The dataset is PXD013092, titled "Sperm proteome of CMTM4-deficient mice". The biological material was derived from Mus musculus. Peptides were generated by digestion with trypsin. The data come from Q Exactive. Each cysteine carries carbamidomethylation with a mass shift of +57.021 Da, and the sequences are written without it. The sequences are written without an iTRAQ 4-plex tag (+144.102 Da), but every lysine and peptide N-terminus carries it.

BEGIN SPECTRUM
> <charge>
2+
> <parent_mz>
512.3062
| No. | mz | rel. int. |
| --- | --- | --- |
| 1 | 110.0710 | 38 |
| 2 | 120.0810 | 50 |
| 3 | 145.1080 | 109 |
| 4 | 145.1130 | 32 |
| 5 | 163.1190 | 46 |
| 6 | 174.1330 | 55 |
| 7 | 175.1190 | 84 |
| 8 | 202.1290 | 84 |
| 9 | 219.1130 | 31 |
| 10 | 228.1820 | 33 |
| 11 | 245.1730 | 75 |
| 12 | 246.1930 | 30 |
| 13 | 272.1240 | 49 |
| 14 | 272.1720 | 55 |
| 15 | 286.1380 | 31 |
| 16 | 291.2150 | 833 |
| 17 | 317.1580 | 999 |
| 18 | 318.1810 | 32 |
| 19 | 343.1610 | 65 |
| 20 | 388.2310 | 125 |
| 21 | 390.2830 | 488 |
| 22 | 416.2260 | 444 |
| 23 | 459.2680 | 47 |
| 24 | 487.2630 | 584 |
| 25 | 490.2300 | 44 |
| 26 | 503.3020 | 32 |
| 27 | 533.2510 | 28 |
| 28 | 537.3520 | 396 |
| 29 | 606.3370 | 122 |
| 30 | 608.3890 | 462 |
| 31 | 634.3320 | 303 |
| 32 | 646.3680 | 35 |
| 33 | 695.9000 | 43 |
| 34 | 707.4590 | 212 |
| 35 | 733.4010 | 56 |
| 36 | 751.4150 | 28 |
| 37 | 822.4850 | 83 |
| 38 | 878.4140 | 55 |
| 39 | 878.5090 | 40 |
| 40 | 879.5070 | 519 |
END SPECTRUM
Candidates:
- GDVAFVK [0.99]
Elemental formula: C42[13C]6H78N10[15N]2O12
Monoisotopic mass: 1022.6004 Da
Matched intensity: 80%
Backbone bonds with an ion: 6 of 6
Precursor neutral mass: 1022.598 Da
Labelled peaks: y1 291.2150, y2 390.2830, y3 537.3520, y4 608.3890, y5 707.4590, y6 822.4850, b1 202.1290, b2 317.1580, b3 416.2260, b4 487.2630, b5 634.3320, b6 733.4010, a3 388.2310, a4 459.2680, a5 606.3370, precursor-H2O++ 503.3020, internal AF 219.1130, internal DVA 286.1380, internal VAF 318.1810, imm. F 120.0810, whole tag 145.1080